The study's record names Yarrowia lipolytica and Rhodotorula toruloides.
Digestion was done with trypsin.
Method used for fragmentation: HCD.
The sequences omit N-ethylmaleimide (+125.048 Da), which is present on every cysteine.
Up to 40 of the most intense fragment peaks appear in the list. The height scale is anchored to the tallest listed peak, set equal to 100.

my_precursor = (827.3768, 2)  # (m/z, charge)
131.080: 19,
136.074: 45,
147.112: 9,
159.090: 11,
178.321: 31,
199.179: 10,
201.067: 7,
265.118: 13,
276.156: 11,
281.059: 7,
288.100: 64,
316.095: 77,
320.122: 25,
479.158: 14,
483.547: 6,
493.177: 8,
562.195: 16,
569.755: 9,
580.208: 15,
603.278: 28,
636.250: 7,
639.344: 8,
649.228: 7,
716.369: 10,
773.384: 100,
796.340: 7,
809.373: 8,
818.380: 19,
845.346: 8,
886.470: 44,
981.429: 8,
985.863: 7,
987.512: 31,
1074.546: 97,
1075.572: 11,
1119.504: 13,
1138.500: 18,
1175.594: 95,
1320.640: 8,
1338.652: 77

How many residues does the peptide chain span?
Length: 13 residues.

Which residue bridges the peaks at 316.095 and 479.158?
Gap of 163.063 observed, consistent with residue mass 163.063 for tyrosine (Y).

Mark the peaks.
imm Y 136.07, y1 147.11, int YT 265.12, y2 276.16, a2 288.10, b2 316.10, b3 479.16, int CYT 493.18, b4-H2O 562.20, b4 580.21, y4 603.28, b5-H2O 649.23, y5 716.37, y6 773.38, prec-H2O²⁺ 818.38, y7 886.47, y8 987.51, y9 1074.55, y10 1175.59, y11-H2O 1320.64, y11 1338.65

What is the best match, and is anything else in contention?
1) SCYTSTLGLCVEK (confidence 99%)